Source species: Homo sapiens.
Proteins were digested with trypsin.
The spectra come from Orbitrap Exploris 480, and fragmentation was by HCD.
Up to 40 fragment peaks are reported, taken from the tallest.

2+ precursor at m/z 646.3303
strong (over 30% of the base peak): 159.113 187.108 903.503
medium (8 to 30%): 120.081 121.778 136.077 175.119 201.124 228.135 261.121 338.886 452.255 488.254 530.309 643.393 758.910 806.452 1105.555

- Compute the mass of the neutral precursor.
  1290.646 Da, obtained as 2 × (m/z − 1.00728).

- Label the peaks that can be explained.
  136.077: imm. Y, 159.113: a2, 175.119: y1, 187.108: b2, 228.135: QV internal, 261.121: PY internal, 452.255: y7++, 530.309: y4, 643.393: y5, 806.452: y6, 903.503: y7, 1105.555: y9

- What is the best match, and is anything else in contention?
  SVSDPYIQVQR, 0.90